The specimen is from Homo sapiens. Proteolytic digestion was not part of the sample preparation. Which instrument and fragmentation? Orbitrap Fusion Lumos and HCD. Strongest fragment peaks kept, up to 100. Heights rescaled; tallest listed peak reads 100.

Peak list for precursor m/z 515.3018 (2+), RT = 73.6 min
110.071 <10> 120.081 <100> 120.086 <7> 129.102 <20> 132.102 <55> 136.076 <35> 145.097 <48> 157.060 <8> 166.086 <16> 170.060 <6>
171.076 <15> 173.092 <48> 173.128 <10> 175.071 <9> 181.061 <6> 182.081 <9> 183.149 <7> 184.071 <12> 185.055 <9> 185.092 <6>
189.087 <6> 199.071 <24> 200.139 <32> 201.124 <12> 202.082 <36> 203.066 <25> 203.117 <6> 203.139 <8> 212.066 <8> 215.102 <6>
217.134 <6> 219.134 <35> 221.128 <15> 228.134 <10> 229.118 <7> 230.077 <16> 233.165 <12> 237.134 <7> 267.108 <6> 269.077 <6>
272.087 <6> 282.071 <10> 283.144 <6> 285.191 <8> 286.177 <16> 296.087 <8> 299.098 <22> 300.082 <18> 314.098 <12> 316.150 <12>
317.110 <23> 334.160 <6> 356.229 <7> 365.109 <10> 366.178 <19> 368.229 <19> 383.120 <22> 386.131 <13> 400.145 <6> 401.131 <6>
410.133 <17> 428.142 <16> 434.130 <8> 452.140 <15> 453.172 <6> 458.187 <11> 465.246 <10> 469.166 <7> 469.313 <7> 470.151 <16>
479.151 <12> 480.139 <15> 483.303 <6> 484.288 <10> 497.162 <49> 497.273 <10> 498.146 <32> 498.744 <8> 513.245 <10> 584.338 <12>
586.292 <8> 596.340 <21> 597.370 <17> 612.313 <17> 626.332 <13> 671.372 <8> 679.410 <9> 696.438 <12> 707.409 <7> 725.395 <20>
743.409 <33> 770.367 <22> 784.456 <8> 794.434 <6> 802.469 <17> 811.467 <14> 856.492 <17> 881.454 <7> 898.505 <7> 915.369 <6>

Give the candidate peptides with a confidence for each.
NLKQIVDSL, probability 0.99

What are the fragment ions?
132.102 y1 | 219.134 y2 | 334.160 y3 | 802.469 y7 | 228.134 b2 | 356.229 b3 | 484.288 b4 | 597.370 b5 | 696.438 b6 | 811.467 b7 | 898.505 b8 | 201.124 y2-H2O | 316.150 y3-H2O | 784.456 y7-H2O | 679.410 b6-NH3 | 794.434 b7-NH3 | 200.139 a2
Probable co-eluting peptide: TALFVEHVL/2 at m/z 514.79, with 173.092 b2 | 286.177 b3 | 368.229 y3 | 497.273 y4 | 596.340 y5 | 743.409 y6 | 856.492 y7